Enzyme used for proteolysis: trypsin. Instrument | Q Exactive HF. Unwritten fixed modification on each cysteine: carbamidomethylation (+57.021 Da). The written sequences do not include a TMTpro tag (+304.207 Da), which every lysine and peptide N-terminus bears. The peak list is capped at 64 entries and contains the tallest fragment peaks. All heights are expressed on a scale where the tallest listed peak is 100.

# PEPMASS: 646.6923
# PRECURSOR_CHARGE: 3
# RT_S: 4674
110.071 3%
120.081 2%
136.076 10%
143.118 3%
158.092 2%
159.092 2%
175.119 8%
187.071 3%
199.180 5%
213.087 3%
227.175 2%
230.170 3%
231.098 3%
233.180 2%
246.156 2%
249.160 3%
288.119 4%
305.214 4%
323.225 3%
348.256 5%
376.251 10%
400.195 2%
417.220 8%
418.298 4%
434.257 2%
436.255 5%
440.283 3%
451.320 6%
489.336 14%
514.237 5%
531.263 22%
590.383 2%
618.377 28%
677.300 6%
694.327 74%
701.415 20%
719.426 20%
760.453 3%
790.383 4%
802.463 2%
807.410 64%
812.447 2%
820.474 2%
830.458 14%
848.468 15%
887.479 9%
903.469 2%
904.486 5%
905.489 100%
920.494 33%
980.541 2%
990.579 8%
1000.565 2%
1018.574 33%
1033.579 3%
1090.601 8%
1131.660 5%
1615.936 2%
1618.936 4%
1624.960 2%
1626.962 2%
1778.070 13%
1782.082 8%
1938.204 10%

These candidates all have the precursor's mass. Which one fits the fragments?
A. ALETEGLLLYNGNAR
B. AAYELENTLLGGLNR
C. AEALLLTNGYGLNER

Answer: A

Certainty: 0.99
Ion assignments:
905.489  b6
694.327  y6
807.410  y7
1018.574  b7
920.494  y8
618.377  b3
531.263  y5
701.415  b4-H2O
719.426  b4
848.468  b5
489.336  b2
830.458  b5-H2O
136.076  Imm-Y
376.251  b1
887.479  b6-H2O
417.220  y4
1090.601  y10
990.579  a7
175.119  y1
677.300  y6-NH3
348.256  a1
1131.660  b8
199.180  internal LL-CO
514.237  y5-NH3
305.214  cleaved tag
790.383  y7-NH3
288.119  internal TEG
1033.579  y9
231.098  internal ET
187.071  internal EG
213.087  internal ET-H2O
227.175  internal LL
590.383  a3
158.092  y1-NH3
246.156  y2
400.195  y4-NH3
1000.565  b7-H2O
903.469  y8-NH3
820.474  a5